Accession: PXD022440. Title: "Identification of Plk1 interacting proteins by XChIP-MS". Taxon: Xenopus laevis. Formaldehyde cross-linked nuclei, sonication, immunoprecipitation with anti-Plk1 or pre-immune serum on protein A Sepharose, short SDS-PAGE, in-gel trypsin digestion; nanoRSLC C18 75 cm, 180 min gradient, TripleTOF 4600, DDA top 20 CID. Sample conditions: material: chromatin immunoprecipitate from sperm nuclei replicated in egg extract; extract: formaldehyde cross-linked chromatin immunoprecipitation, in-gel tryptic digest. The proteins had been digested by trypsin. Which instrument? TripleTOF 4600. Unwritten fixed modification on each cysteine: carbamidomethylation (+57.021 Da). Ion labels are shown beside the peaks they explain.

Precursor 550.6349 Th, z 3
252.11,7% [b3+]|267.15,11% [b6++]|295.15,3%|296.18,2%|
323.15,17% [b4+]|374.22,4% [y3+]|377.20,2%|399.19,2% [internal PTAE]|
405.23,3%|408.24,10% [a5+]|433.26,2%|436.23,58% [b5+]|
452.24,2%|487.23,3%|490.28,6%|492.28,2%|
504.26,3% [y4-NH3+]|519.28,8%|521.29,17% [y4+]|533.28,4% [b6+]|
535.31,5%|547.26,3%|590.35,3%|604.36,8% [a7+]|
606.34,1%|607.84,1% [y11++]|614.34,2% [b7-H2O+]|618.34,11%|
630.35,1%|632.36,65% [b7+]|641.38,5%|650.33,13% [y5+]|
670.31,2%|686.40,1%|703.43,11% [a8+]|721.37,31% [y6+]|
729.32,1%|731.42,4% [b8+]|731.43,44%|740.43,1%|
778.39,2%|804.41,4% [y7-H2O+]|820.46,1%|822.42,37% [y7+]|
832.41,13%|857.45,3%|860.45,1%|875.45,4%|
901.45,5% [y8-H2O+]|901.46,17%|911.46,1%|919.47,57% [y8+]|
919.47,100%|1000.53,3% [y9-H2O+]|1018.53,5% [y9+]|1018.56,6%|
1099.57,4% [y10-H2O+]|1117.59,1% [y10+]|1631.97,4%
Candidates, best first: {"HGGAIPVVPTAEFQAR": "99%"}
Mods: none
Chemical formula: C74H116N22O21
Theoretical neutral mass: 1648.8685 Da
Error: +8.7 ppm
Cleavages seen: 11 of 15
Order not shown by the fragments: H1-G3, Q14-R16